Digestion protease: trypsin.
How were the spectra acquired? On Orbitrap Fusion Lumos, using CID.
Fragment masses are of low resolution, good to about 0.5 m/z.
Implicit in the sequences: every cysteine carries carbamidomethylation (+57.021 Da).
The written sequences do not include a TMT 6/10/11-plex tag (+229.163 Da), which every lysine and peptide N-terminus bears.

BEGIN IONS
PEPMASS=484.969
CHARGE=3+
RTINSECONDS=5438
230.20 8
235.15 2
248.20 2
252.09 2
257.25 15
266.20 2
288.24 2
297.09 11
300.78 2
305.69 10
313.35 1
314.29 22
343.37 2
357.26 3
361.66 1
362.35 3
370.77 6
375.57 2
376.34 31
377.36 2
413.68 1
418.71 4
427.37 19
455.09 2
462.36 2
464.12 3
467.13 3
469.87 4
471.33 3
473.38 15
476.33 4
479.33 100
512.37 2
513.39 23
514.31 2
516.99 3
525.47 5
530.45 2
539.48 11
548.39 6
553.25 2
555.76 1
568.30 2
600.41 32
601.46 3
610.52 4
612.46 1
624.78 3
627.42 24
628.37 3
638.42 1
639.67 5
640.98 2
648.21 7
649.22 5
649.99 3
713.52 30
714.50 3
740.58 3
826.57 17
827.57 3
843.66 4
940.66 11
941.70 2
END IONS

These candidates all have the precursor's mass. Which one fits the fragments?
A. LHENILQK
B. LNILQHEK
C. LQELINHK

C. b and y ions matched in the spectrum: 6 for A, 4 for B and 16 for C.

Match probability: 0.99
Annotated peaks:
y1+ 376.34
y2+ 513.39
y2++ 257.25
y3+ 627.42
y3++ 314.29
y4+ 740.58
y4++ 370.77
y5++ 427.37
b2+ 471.33
b3+ 600.41
b4+ 713.52
b4++ 357.26
b5+ 826.57
b6+ 940.66
b7++ 539.48
parent-H2O+++ 479.33
y1+ isotope 377.36
y2+ isotope 514.31
b3+ isotope 601.46
y3+ isotope 628.37
b4+ isotope 714.50
b5+ isotope 827.57
b6+ isotope 941.70